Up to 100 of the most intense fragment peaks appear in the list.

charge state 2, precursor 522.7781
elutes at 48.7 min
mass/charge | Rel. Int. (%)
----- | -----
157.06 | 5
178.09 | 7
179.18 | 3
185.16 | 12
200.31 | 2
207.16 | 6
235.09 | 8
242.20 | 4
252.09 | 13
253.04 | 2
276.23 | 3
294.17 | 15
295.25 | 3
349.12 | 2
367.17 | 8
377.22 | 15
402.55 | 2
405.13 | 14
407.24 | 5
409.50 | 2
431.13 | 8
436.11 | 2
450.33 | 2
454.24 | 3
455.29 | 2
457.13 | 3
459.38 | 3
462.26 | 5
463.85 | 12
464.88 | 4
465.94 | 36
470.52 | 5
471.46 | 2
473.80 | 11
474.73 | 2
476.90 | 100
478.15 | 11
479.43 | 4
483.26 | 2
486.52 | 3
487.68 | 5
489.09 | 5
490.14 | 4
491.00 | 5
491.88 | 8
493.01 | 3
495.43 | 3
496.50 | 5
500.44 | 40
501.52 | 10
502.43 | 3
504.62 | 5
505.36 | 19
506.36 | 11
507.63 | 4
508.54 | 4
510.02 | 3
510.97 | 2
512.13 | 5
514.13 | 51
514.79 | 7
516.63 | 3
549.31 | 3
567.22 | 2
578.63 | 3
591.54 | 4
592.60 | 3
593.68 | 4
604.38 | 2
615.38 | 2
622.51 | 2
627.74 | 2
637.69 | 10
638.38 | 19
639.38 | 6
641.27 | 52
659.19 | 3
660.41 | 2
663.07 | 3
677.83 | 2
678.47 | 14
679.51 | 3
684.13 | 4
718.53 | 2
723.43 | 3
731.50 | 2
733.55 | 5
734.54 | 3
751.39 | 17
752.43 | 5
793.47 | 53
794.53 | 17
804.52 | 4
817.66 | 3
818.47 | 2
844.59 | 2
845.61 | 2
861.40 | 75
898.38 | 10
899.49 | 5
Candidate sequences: {"(cam)-GHDSIAIFK": 0.50, "GH(cam)DSIAIFK": 0.25, "other": 0.25}
Annotation, taking the likeliest candidate:
y7+ 793.47
precursor-H2O++ 514.13
y8++ 465.94
b6+ 638.38
y7+ M+1 794.53
b7+ 751.39
y2+ 294.17
y6+ 678.47
b2+ 252.09
b8+ 898.38
b2-NH3+ 235.09
b3+ 367.17
b6+ M+1 639.38
y3+ 407.24
b8+ M+1 899.49
b7+ M+1 752.43
b4+ 454.24
y6+ M+1 679.51
b5-H2O+ 549.31
b5+ 567.22
b3-H2O+ 349.12
b4-H2O+ 436.11

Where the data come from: The specimen is from Staphylococcus aureus subsp. aureus str. Newman. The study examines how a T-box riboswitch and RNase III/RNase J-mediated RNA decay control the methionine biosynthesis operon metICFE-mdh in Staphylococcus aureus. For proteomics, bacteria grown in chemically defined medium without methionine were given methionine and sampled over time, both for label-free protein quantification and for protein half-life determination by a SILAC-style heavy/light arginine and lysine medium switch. Experimental condition: strain: Newman; material: cells; medium: chemically defined medium without methionine; treatment: methionine addition after methionine deprivation; dose: 10 mM methionine; time: 60 min after methionine addition; method: Orbitrap Elite, label-free. Proteins were subjected to digestion with trypsin. Peptide fragmentation: CID. Fragment tolerance: 0.5 m/z.